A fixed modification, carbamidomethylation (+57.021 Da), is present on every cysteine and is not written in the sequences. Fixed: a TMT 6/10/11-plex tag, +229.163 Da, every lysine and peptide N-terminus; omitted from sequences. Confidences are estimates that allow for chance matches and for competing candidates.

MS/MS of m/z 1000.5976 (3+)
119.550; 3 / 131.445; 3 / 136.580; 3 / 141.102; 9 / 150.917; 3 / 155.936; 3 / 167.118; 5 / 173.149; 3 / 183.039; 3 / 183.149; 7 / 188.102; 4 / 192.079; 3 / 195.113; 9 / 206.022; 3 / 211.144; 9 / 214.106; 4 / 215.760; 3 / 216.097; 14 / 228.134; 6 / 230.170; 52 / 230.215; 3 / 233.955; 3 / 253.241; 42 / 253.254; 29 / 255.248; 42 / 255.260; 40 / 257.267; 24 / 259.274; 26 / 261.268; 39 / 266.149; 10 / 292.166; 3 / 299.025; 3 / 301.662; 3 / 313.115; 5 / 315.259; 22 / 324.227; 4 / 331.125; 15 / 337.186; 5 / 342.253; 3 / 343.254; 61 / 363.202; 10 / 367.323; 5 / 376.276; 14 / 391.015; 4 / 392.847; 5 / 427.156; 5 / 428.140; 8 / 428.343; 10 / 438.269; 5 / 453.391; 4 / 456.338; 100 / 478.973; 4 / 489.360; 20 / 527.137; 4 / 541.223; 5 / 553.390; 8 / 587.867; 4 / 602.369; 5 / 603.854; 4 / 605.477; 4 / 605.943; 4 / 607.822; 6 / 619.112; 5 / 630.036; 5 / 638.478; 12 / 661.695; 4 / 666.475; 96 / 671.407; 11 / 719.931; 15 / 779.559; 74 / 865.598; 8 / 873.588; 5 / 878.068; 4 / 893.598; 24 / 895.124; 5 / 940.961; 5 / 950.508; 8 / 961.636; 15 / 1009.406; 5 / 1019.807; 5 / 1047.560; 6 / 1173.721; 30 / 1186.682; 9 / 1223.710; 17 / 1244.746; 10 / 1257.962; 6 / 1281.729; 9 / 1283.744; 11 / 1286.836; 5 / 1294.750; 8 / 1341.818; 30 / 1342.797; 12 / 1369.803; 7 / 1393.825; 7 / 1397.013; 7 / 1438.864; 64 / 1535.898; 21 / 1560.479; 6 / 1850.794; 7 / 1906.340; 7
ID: IIPILNTNDAVAPPPAPDKDLK (99%)
Mods: only the fixed ones
Molecular formula: C129[13C]12H234N29[15N]3O38
Monoisotopic mass: 2998.7675 Da
Backbone bonds with an ion: 17 of 21
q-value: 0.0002
Protein match: Delta-1-pyrroline-5-carboxylate synthase (MGAL_10B091555, A0A8B6DT57)
Protein positions: 223-244
Organism: Mytilus galloprovincialis
Neutral mass: 2998.771 Da
Residues the ladder does not order: T7-D9, P17-D18, K19-D20
Ion assignments: 167.118: internal-PP-CO; 183.149: internal-IP-CO; 188.102: internal-NT-CO; 195.113: internal-PP; 211.144: internal-IP; 216.097: internal-NT; 228.134: internal-LN; 230.170: intact tag; 266.149: internal-APP; 292.166: internal-PPP; 313.115: internal-TND-H2O; 315.259: a1; 324.227: internal-IPI; 331.125: internal-TND; 343.254: b1; 363.202: internal-APPP; 376.276: y1; 428.343: a2; 438.269: internal-PILN; 456.338: b2; 489.360: y2; 553.390: b3; 638.478: a4; 666.475: b4; 671.407: y8^2; 719.931: y9^2; 779.559: b5; 893.598: b6; 961.636: y4; 1173.721: y6; 1223.710: b9; 1244.746: y7; 1294.750: b10; 1341.818: y8; 1393.825: b11; 1438.864: y9; 1535.898: y10

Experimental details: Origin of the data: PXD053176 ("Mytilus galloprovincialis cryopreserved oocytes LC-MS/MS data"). The sample material stems from Mytilus galloprovincialis. Sample conditions: material: oocytes; multiplexed conditions: seawater control, DMSO 1.5 M, ethylene glycol 1.5 M, each cryoprotectant with flash freezing or monitored slow freezing; fraction: 6. For digestion, trypsin was used. Spectra were acquired on LTQ Orbitrap Elite.